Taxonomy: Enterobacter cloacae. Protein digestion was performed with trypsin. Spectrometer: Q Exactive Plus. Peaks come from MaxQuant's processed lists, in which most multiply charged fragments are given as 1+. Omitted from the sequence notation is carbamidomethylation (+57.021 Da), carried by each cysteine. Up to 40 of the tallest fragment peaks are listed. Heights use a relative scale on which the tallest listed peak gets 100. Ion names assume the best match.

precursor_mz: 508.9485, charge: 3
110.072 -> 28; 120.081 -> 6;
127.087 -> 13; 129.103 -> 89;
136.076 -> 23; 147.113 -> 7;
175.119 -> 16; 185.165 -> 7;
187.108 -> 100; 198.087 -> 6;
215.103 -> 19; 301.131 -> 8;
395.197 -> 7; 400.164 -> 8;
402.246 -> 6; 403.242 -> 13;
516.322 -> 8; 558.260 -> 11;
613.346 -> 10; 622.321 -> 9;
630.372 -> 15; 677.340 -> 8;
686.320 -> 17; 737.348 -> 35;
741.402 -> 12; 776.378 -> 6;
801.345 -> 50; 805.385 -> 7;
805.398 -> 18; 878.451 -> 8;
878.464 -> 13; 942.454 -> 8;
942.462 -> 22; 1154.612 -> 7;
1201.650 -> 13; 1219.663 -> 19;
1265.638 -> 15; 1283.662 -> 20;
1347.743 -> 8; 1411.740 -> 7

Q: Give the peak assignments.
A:
mz,ion
175.12,y1+
402.25,y4+
677.34,y6+
805.40,y7+
942.45,y8+
1154.61,y10+
1283.66,y11+
1411.74,y12+
613.35,y6-CH4SO+
741.40,y7-CH4SO+
878.46,y8-CH4SO+
1265.64,y11-H2O+
1347.74,y12-CH4SO+
110.07,imm(H)

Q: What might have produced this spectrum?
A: {"LKEIVHQQM(+15.99)GGLR": "99%"}

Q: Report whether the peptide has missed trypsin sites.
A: 1, located after K2.

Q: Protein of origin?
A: Inosine-5'-monophosphate dehydrogenase (guaB, A0A7H8UEE8), residues 427 to 439.

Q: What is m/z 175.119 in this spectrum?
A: m/z 175.119 corresponds to y1+, i.e. the last residue (R), charge 1+.

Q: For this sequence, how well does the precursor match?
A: Calculated m/z: 508.9487; error: -0.4 ppm.